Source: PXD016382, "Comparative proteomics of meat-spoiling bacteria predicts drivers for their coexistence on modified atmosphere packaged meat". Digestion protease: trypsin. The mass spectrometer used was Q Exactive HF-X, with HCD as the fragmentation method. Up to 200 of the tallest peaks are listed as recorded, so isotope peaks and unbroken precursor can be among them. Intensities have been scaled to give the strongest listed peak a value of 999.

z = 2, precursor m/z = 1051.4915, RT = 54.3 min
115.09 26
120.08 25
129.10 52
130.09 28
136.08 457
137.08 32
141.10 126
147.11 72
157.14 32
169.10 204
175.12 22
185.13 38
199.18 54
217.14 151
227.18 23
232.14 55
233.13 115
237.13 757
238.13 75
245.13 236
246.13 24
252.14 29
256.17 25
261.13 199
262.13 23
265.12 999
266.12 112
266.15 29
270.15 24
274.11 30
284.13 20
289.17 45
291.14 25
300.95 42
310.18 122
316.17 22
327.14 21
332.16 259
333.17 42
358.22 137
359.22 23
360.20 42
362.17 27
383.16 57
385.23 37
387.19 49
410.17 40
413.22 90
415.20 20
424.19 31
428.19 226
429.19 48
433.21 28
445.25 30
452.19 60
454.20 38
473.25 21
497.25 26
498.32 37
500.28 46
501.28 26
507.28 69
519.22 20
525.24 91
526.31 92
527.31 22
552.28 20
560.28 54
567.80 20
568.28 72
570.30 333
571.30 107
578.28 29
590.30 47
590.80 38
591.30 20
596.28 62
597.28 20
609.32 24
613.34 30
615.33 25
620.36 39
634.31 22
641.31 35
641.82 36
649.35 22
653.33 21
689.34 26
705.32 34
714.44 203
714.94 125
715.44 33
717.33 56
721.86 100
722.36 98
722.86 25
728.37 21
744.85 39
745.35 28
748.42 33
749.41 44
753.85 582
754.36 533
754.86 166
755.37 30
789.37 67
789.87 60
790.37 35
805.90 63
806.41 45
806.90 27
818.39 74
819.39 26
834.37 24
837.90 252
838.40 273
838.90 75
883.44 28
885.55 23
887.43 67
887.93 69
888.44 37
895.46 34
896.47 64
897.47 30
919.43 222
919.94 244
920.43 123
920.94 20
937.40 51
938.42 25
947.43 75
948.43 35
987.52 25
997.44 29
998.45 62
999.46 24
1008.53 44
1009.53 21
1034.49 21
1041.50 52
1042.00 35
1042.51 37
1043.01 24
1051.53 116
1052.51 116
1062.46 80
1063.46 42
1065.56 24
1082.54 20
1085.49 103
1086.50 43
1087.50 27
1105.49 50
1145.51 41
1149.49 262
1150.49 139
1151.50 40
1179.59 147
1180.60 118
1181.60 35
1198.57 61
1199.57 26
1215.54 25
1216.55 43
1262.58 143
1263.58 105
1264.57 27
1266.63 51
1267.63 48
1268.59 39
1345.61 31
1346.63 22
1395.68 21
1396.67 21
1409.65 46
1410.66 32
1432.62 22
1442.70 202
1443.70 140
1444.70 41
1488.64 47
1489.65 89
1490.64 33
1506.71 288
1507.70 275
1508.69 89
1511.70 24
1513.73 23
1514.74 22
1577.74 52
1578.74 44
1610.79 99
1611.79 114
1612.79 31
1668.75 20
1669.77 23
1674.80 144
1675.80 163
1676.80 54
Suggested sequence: TYYPAPFLSDETM[Oxidation]PYYK
Confidence: 99%
Modifications: oxidation on M13 | Theoretical neutral mass: 2100.9390 Da | Share of listed intensity explained: 75% | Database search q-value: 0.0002 | Source protein: Ribonucleoside-diphosphate reductase (nrdE, A0AAW9JVT6) | Position in protein: 616-632 | Observed mass: 2100.968 Da | Order not shown by the fragments: T1-Y2
What each peak is: 120.08 = Imm-F, 129.10 = y1-H2O, 130.09 = y1-NH3, 136.08 = Imm-Y, 137.08 = Imm-Y iso1, 141.10 = PA-CO internal, 147.11 = y1, 169.10 = PA internal, 217.14 = PF-CO internal, 233.13 = YP-CO internal, 237.13 = a2, 238.13 = a2 iso1, 245.13 = PF internal, 246.13 = PF internal iso1, 261.13 = YP internal, 262.13 = YP internal iso1, 265.12 = b2, 266.12 = b2 iso1, 266.15 = PAP internal, 310.18 = y2, 316.17 = APF internal, 327.14 = YY internal, 332.16 = YPA internal, 333.17 = YPA internal iso1, 358.22 = PFL internal, 359.22 = PFL internal iso1, 410.17 = b3-H2O, 413.22 = PAPF internal, 424.19 = YYP internal, 428.19 = b3, 429.19 = b3 iso1, 445.25 = PFLS internal, 473.25 = y3, 497.25 = a4, 525.24 = b4, 560.28 = PFLSD internal, 568.28 = a5, 570.30 = y4, 571.30 = y4 iso1, 596.28 = b5, 597.28 = b5 iso1, 613.34 = PAPFLS internal, 653.33 = y5-CH4SO, 705.32 = y11 2+, 717.33 = y5, 721.86 = y12-CH4SO 2+, 722.36 = y12-CH4SO 2+ iso1, 722.86 = y12-CH4SO 2+ iso2, 744.85 = y12-H2O 2+, 745.35 = y12-H2O 2+ iso1, 753.85 = y12 2+, 754.36 = y12 2+ iso1, 754.86 = y12 2+ iso2, 789.37 = y13 2+, 789.87 = y13 2+ iso1, 790.37 = y13 2+ iso2, 805.90 = y14-CH4SO 2+, 806.41 = y14-CH4SO 2+ iso1, 806.90 = y14-CH4SO 2+ iso2, 818.39 = y6, 819.39 = y6 iso1, 837.90 = y14 2+, 838.40 = y14 2+ iso1, 838.90 = y14 2+ iso2, 887.43 = y15-CH4SO 2+, 887.93 = y15-CH4SO 2+ iso1, 888.44 = y15-CH4SO 2+ iso2, 919.43 = y15 2+, 919.94 = y15 2+ iso1, 920.43 = y15 2+ iso2, 947.43 = y7, 948.43 = y7 iso1, 1062.46 = y8, 1063.46 = y8 iso1, 1085.49 = y9-CH4SO, 1086.50 = y9-CH4SO iso1, 1087.50 = y9-CH4SO iso2, 1149.49 = y9, 1150.49 = y9 iso1, 1151.50 = y9 iso2, 1198.57 = y10-CH4SO, 1199.57 = y10-CH4SO iso1, 1262.58 = y10, 1263.58 = y10 iso1, 1264.57 = y10 iso2, 1409.65 = y11, 1410.66 = y11 iso1, 1442.70 = y12-CH4SO, 1443.70 = y12-CH4SO iso1, 1444.70 = y12-CH4SO iso2, 1506.71 = y12, 1507.70 = y12 iso1, 1513.73 = y13-CH4SO, 1514.74 = y13-CH4SO iso1, 1577.74 = y13, 1578.74 = y13 iso1, 1610.79 = y14-CH4SO, 1611.79 = y14-CH4SO iso1, 1612.79 = y14-CH4SO iso2, 1674.80 = y14, 1675.80 = y14 iso1, 1676.80 = y14 iso2